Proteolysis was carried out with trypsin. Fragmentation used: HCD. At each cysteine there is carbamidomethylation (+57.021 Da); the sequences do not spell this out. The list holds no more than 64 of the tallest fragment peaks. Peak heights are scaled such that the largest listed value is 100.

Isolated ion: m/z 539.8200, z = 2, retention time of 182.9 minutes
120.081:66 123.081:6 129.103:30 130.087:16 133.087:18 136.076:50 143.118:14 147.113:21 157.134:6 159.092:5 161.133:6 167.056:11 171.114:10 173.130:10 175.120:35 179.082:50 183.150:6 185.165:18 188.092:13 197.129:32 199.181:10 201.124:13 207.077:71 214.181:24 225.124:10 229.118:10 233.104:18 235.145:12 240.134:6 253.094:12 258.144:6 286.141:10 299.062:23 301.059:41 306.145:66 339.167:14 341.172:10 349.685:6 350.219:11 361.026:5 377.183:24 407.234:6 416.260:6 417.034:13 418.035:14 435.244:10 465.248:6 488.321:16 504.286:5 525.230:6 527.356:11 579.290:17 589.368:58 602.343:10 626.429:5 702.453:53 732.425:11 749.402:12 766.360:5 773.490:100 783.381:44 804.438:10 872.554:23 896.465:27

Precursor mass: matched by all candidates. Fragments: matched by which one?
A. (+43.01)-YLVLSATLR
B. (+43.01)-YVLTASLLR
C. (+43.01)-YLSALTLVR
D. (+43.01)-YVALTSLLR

D = (+43.01)-YVALTSLLR. b and y ions matched: 3 for A, 6 for B, 4 for C and 9 for D.

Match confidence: fairly high, 90%
Fragment ions: 136.076 -> Y immonium, 143.118 -> internal-VA-CO, 171.114 -> internal-VA, 173.130 -> internal-SL-CO, 175.120 -> y1, 179.082 -> a1, 201.124 -> internal-SL, 207.077 -> b1, 306.145 -> b2, 377.183 -> b3, 488.321 -> y4, 589.368 -> y5, 702.453 -> y6, 773.490 -> y7, 872.554 -> y8